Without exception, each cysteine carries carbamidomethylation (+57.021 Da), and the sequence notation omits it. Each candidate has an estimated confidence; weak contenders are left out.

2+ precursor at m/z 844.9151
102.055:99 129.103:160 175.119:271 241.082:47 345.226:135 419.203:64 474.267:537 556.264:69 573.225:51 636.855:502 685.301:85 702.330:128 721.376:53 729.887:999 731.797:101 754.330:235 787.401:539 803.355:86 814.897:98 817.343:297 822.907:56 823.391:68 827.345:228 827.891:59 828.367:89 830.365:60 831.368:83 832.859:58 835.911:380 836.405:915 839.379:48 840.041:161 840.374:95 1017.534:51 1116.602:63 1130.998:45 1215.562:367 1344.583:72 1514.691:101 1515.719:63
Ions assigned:
175.119  y1 +R
345.226  y3 +AV
474.267  y4 +E
1017.534  y9
1116.602  y10 +V
636.855  y11^2 +R
729.887  y13^2 +AD
787.401  y14^2 +D
573.225  b5
1215.562  b11
721.376  y13-NH3^2
835.911  parent-H2O^2
836.405  parent-NH3^2
102.055  imm(E)
Candidate sequences:
1. DDADRVAQKTDEAVR, 0.99
PTMs: none
Formula: C67H113N23O28
Precursor error: +1.8 ppm
Bond coverage: 8 of 14
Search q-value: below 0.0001
Order not fixed by the main ion series: A3-D4, A7-D11, A13-V14

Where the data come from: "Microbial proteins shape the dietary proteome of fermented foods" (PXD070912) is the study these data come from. Recorded for this sample: material: tempeh; extract: SDS lysate, S-Trap tryptic peptides. For digestion, trypsin was used. The measurements used Orbitrap Exploris 480 as the mass spectrometer and HCD for fragmentation.